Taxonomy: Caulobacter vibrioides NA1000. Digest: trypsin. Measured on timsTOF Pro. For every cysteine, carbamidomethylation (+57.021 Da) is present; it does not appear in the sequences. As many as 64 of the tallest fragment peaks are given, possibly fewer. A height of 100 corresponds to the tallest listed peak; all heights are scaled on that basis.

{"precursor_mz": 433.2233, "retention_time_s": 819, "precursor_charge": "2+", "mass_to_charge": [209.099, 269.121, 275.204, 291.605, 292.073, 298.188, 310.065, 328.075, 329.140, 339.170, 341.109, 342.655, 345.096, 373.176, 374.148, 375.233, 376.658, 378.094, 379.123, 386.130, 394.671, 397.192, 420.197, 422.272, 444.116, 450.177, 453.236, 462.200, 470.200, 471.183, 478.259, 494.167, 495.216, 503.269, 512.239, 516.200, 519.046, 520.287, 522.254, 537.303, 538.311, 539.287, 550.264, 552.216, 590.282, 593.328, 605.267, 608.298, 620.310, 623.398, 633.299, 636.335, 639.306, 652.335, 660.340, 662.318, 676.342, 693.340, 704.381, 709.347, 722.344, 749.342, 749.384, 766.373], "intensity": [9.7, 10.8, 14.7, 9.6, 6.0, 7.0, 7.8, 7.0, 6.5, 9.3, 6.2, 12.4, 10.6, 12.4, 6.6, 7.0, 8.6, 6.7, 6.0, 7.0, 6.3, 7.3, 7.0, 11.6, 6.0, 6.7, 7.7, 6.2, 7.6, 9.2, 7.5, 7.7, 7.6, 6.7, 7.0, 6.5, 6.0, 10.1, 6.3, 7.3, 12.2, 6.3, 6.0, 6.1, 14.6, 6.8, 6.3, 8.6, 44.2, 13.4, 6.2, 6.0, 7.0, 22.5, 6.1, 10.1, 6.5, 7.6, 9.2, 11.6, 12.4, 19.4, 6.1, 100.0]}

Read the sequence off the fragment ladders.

The uncharged mass of the precursor at m/z 433.2233 (2+) is 864.432 Da.

y series, reading in from the C-terminus, initial value water plus a proton (19.018):
y2 275.204: +256.186 = tentatively K + K
y3 422.272: +147.068 = F
y4 537.303: +115.031 = D
y5 652.335: +115.032 = D
y6 766.373: +114.038 = N
Last y -> MH+ (whole peptide): 99.07 = V

Putting the steps together: VNDDF[gap 256.186]. This is not a full sequence.

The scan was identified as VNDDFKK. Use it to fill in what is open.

KK weighs 256.190, for the gap of 256.186.
Whole peptide: calculated 864.434 Da, measured 864.432.

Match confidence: very strong, 98%
Explained peaks: y_2 275.204, b_3 329.140, y_3 422.272, y_4 537.303, y_5 652.335, y_6-17 749.342, y_6 766.373